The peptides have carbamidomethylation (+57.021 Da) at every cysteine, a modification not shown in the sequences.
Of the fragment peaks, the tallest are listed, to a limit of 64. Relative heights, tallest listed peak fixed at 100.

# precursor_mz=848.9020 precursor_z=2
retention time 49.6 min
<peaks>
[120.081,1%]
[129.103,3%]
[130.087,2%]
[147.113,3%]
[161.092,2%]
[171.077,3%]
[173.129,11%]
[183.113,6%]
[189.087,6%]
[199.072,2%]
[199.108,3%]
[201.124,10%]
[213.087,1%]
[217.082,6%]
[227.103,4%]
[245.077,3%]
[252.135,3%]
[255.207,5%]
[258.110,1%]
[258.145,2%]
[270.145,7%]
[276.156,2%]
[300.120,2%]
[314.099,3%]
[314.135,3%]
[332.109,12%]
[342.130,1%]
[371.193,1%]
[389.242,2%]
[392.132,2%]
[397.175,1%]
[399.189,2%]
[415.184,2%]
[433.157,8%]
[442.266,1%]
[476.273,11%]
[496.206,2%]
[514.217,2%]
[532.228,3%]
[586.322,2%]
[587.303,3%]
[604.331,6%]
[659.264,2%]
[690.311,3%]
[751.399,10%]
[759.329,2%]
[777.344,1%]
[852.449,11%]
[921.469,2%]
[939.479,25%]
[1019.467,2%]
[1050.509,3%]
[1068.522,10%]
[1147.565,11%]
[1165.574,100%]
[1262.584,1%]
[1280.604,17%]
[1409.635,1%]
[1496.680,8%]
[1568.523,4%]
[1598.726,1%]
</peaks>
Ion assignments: 1165.574 = y_10; 939.479 = y_8; 1280.604 = y_11; 332.109 = SED internal; 476.273 = y_4; 852.449 = y_7; 173.129 = a_2; 1147.565 = y_10-H2O; 751.399 = y_6; 1068.522 = y_9; 201.124 = b_2; 1496.680 = y_13; 433.157 = TSED internal; 270.145 = b_3-H2O; 183.113 = b_2-H2O; 217.082 = SE internal; 189.087 = TS internal; 604.331 = y_5; 227.103 = PE internal; 171.077 = TS-H2O internal; 1050.509 = y_9-H2O; 532.228 = b_5; 314.135 = PES internal; 690.311 = PESTFQ internal; 314.099 = SED-H2O internal; 587.303 = y_5-NH3; 199.108 = PE-CO internal; 129.103 = y_1-H2O; 245.077 = ED internal; 147.113 = y_1; 258.145 = y_2-H2O; 389.242 = y_3; 276.156 = y_2; 921.469 = y_8-H2O; 199.072 = SE-H2O internal; 399.189 = b_4-H2O; 514.217 = b_5-H2O; 161.092 = TS-CO internal; 130.087 = y_1-NH3; 586.322 = y_5-H2O; 415.184 = PEST internal; 1409.635 = y_12; 120.081 = imm(F); 1262.584 = y_11-H2O; 213.087 = DP internal; 342.130 = EDP internal
Potential peptides:
1) VTSEDPESTFQSLEK (almost certain, 99%)
Monoisotopic mass: 1695.7839 Da
Precursor mass error: +3.3 ppm
Bonds covered: 13 of 14
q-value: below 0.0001
Neutral mass: 1695.789 Da
Stretches of unproven order: V1-T2

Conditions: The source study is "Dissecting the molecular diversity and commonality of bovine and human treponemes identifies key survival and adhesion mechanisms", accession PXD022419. Sample conditions: organism: Treponema phagedenis; material: cell pellet. The protein sample was treated with trypsin for digestion. Data acquired on Q Exactive.